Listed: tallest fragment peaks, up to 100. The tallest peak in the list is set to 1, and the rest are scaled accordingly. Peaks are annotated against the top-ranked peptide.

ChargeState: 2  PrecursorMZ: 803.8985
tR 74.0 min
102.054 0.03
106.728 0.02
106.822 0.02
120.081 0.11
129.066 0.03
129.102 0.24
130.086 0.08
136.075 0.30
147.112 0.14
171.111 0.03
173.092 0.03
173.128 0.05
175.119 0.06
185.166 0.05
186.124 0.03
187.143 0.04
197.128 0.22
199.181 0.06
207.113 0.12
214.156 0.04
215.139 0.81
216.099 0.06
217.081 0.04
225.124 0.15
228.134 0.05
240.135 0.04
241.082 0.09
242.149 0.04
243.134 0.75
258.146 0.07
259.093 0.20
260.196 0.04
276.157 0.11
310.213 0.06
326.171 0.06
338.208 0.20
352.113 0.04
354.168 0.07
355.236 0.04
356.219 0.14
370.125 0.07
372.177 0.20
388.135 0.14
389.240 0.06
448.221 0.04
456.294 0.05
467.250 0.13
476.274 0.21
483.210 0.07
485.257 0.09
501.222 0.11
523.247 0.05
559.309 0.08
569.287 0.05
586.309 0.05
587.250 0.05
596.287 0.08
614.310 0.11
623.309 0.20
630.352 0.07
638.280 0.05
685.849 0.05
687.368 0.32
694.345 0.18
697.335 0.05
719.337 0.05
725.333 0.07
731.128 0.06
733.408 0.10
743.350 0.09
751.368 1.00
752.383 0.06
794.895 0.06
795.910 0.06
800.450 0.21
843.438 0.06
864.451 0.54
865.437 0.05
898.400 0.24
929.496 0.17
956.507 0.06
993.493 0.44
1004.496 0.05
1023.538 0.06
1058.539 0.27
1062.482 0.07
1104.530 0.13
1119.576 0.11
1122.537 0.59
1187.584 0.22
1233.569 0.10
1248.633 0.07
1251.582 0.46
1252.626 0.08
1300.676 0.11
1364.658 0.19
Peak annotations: 147.112 (y1 +K), 276.157 (y2 +E), 389.240 (y3 +L), 476.274 (y4 +S), 623.309 (y5 +M[+15.9949]), 694.345 (y6 +A), 751.368 (y7 +G), 864.451 (y8 +L), 993.493 (y9 +E), 1122.537 (y10 +E), 1251.582 (y11 +E), 1364.658 (y12 +L), 243.134 (b2 +EL), 356.219 (b3 +L), 485.257 (b4 +E), 614.310 (b5 +E), 743.350 (b6 +E), 129.102 (y1-H2O), 130.086 (y1-NH3), 258.146 (y2-H2O), 559.309 (y5-CH4SO), 687.368 (y7-CH4SO), 800.450 (y8-CH4SO), 929.496 (y9-CH4SO), 1058.539 (y10-CH4SO), 1104.530 (y10-H2O), 1187.584 (y11-CH4SO), 1233.569 (y11-H2O), 225.124 (b2-H2O), 338.208 (b3-H2O), 467.250 (b4-H2O), 725.333 (b6-H2O), 102.054 (a1), 215.139 (a2), 586.309 (a5), 794.895 (prec-H2O++), 129.066 (GA internal), 241.082 (EE-H2O internal), 242.149 (LGA internal), 259.093 (EE internal), 354.168 (LEE-H2O internal), 370.125 (EEE-H2O internal), 372.177 (LEE internal), 388.135 (EEE internal), 501.222 (LEEE internal)
Likeliest peptide: ELLEEELGAM[+15.9949]SLEK (0.99)
Modified residues: oxidation on M10
Molecular formula: C68H115N15O27S
Theoretical neutral mass: 1605.7808 Da
Observed mass: 1605.782 Da

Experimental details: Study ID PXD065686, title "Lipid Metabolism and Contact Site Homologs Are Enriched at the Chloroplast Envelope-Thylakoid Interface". Sample origin: Lathyrus oleraceus. Sample details: material: chloroplast membrane fraction; extract: sucrose gradient membrane fraction, in-gel tryptic digest. The sample was digested using trypsin. Mass spectrometer used: Orbitrap Eclipse.